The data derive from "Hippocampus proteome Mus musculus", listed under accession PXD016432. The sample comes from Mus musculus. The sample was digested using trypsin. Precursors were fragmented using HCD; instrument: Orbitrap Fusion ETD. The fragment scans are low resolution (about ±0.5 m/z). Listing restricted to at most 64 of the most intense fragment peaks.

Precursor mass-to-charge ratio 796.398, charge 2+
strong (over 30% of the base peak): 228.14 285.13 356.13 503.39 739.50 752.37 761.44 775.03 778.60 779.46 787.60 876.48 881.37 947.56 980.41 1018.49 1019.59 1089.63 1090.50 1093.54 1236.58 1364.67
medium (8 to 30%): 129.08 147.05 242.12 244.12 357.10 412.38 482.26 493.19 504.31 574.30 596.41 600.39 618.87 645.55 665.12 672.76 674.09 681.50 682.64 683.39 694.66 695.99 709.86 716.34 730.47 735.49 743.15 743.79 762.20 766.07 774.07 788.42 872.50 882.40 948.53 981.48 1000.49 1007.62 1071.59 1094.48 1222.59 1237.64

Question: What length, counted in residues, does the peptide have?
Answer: Length: 15 residues.

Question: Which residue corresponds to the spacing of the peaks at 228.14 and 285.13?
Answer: Difference 56.99, in line with glycine (G) (residue mass 57.02).

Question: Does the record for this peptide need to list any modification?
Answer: Yes, it carries carbamylation on the N-terminus.

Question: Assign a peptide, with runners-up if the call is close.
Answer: [Carbamyl]-AIGAFAAADSFDHKK
Match confidence: highly likely
Alternatives: -

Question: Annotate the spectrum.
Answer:
m/z 129.08: y1-H2O+
m/z 147.05: y1+
m/z 228.14: b2+
m/z 285.13: b3+
m/z 356.13: b4+
m/z 412.38: y3+
m/z 503.39: b5+
m/z 504.31: b5+ isotope
m/z 574.30: b6+
m/z 618.87: y11++
m/z 716.34: b8+
m/z 739.50: y14++
m/z 761.44: y6+
m/z 787.60: precursor-H2O++
m/z 876.48: y7+
m/z 947.56: y8+
m/z 948.53: y8+ isotope
m/z 1000.49: y9-H2O+
m/z 1018.49: y9+
m/z 1019.59: y9+ isotope
m/z 1071.59: y10-H2O+
m/z 1089.63: y10+
m/z 1090.50: y10+ isotope
m/z 1236.58: y11+
m/z 1237.64: y11+ isotope
m/z 1364.67: y13+

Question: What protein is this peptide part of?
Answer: Parvalbumin alpha (Pvalb, P32848), residues 15 to 29.

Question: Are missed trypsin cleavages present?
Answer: It contains 1, located after K14.

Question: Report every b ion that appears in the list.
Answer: b2, b3, b4, b5, b6 and b8.

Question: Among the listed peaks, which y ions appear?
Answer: y1, y3, y6, y7, y8, y9, y10, y11, y13 and y14.